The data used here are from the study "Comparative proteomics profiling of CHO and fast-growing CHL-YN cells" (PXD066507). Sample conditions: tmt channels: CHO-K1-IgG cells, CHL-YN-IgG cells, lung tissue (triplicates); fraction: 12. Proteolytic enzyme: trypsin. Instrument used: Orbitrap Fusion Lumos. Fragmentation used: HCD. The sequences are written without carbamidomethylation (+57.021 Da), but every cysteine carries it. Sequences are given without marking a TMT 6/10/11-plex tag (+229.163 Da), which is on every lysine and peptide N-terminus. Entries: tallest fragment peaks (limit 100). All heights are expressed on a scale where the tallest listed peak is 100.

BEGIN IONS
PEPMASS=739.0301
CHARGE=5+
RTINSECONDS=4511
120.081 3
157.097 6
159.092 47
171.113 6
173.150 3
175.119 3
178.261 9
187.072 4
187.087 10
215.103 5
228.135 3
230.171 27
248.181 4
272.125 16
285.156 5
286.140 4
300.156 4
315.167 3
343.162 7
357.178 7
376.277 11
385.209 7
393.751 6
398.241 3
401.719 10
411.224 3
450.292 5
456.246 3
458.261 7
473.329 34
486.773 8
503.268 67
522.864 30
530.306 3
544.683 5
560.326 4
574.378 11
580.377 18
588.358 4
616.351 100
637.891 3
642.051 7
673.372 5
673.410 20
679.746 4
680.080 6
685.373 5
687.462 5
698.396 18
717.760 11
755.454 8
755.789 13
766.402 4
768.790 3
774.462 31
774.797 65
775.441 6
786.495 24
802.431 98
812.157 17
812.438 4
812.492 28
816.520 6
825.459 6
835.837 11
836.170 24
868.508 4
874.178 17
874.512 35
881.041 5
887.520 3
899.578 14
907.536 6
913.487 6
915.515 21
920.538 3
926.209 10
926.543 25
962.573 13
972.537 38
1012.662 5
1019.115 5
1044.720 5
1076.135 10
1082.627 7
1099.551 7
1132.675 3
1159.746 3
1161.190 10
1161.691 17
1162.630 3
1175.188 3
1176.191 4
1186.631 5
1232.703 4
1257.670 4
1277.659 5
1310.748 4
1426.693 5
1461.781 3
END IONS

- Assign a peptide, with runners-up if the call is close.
  GTDLWLGVDALGLNIYEKDDKLTPK
Posterior probability: 99%
Not ruled out: nothing close

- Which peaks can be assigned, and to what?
  internal-GV (157.097), immonium W (159.092), internal-LG (171.113), internal-DA (187.072), internal-VD (215.103), internal-LN (228.135), tag ion (230.171), internal-GVD (272.125), internal-GLN (285.156), internal-VDA (286.140), internal-DAL (300.156), internal-GVDA (343.162), internal-DALG (357.178), y1 (376.277), internal-LGVD (385.209), internal-LGLN (398.241), y2 (473.329), b3 (503.268), y5^2 (522.864), y8^3 (544.683), y3 (574.378), y6^2 (580.377), a4 (588.358), b4 (616.351), y7^2 (637.891), y10^3 (642.051), y11^3 (679.746), y11^3 iso1 (680.080), y4 (687.462), y12^3 (717.760), y13^3 (755.454), y13^3 iso1 (755.789), y14^3 (774.462), y14^3 iso1 (774.797), b5 (802.431), y15^3 (812.157), y15^3 iso1 (812.492), y8^2 (816.520), y16^3 (835.837), y16^3 iso1 (836.170), y17^3 (874.178), y17^3 iso1 (874.512), y9^2 (881.041), a6 (887.520), b6 (915.515), y19^3 (926.209), y19^3 iso1 (926.543), y10^2 (962.573), b7 (972.537), y11^2 (1019.115), y5 (1044.720), y12^2 (1076.135), y13^2 (1132.675), y6 (1159.746), y14^2 (1161.190), y14^2 iso1 (1161.691), b9 (1186.631), b10 (1257.670)

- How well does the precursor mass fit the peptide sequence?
  Using the theoretical m/z of 739.0284, one obtains an error of +2.3 ppm.

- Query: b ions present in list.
  b3, b4, b5, b6, b7, b9 and b10.

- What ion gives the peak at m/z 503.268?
  At m/z 503.268: b3, corresponding to the first 3 residues (GTD), charge 1+.

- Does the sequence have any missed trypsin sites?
  No cut occurred after K18 and K21, so the count is 2.